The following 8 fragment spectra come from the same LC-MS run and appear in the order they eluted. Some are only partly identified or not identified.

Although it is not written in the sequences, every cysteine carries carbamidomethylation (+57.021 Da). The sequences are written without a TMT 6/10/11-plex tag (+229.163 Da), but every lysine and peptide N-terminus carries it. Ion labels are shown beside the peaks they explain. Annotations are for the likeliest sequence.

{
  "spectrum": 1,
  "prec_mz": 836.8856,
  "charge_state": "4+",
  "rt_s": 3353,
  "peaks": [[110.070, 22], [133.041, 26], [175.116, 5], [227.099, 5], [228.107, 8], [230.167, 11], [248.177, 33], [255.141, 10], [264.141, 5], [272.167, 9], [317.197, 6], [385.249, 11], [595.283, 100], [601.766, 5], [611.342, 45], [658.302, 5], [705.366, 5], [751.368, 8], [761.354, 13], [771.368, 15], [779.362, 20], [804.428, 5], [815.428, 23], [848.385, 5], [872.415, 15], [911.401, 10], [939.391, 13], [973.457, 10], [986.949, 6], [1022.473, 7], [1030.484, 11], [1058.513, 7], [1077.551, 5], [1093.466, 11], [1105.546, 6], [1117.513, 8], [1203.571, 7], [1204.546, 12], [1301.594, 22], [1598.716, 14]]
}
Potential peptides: no confident match
Measured neutral mass: 3343.513 Da

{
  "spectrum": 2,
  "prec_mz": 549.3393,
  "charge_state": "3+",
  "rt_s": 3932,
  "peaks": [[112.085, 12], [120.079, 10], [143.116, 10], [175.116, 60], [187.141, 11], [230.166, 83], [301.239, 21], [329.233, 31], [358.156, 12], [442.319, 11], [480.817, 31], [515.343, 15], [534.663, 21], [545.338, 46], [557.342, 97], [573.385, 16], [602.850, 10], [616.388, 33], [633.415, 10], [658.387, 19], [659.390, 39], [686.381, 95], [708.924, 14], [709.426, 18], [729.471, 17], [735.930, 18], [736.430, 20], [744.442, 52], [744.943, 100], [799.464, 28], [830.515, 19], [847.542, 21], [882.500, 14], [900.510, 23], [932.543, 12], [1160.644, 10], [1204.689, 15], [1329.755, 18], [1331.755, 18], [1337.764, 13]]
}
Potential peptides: unknown
Measured neutral mass: 1644.996 Da

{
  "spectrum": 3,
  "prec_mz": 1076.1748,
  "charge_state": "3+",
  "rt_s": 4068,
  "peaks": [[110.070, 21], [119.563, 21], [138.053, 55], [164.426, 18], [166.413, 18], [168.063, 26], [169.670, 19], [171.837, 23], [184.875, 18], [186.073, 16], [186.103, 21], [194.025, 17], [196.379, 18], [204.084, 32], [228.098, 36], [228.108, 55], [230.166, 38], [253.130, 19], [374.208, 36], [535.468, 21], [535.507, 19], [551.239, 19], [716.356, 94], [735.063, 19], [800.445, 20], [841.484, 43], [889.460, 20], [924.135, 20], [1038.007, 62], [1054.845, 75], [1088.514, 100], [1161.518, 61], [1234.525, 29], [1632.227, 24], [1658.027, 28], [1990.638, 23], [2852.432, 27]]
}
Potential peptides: no reliable match
Measured neutral mass: 3225.503 Da

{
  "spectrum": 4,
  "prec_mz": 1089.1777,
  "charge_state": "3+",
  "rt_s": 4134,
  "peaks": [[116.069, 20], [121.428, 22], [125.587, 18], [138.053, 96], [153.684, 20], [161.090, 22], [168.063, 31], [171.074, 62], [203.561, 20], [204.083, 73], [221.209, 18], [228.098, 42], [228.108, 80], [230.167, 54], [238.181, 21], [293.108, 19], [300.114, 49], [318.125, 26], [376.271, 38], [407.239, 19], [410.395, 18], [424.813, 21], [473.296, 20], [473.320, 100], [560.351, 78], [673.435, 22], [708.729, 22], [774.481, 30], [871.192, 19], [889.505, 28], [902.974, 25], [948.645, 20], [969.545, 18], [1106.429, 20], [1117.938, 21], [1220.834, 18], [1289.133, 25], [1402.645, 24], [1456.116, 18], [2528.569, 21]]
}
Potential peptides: unidentified
Measured neutral mass: 3264.511 Da

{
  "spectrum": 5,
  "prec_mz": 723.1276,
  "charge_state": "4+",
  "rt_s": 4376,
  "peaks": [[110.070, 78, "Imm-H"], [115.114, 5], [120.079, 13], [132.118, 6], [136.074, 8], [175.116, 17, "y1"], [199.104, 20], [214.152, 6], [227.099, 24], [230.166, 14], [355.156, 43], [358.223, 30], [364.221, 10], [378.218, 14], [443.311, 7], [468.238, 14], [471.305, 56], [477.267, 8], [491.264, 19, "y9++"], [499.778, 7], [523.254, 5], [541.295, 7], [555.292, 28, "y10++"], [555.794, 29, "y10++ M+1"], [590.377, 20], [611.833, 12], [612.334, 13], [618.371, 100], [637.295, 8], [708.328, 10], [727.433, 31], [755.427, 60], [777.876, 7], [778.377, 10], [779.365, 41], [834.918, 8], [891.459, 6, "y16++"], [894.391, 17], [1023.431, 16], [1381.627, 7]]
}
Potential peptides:
* VEAEVHTIQEQISSQGSRLQAGHR: possible, 45%
Measured neutral mass: 2888.481 Da

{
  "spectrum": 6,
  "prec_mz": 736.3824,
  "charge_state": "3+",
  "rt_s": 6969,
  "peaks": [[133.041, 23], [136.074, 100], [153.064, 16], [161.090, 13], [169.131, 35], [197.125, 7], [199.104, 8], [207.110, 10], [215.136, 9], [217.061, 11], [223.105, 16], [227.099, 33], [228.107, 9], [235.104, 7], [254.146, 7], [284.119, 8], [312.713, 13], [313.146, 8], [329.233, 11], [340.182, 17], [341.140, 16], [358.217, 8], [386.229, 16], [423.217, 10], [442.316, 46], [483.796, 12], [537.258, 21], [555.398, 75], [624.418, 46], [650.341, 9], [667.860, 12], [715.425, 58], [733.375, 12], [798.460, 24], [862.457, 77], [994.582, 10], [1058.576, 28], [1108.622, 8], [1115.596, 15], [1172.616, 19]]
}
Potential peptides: no reliable match
Measured neutral mass: 2206.125 Da

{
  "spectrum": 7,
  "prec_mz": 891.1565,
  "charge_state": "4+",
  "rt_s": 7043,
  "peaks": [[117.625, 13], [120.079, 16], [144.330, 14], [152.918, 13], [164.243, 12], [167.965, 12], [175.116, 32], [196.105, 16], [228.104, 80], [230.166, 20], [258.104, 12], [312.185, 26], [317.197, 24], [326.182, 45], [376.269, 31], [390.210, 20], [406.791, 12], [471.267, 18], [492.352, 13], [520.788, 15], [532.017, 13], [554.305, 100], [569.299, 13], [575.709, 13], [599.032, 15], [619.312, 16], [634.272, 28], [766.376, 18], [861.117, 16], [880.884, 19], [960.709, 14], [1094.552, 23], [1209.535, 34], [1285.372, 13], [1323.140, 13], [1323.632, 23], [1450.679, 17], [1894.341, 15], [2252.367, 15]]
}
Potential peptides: unassigned
Measured neutral mass: 3560.597 Da

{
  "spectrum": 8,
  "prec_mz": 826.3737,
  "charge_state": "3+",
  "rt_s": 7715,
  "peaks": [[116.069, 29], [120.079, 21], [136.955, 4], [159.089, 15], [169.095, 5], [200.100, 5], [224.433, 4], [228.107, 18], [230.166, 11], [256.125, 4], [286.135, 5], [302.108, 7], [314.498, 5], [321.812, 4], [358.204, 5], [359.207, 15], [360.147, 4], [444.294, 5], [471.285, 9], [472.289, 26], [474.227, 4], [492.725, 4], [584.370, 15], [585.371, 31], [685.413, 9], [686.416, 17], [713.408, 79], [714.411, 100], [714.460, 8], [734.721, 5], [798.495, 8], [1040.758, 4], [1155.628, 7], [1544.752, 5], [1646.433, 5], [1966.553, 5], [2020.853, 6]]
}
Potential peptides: unidentified
Measured neutral mass: 2476.099 Da

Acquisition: This one is from Mus musculus. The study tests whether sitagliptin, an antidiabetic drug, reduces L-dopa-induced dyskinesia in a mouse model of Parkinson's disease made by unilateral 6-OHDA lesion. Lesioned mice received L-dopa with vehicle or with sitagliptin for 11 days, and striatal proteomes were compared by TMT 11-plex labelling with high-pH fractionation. Sample details: run type: fraction series; material: striatum; mixed conditions: vehicle + L-dopa and sitagliptin + L-dopa; fraction: fraction 11. The digestion used trypsin. Instrument: Orbitrap Exploris 240, HCD.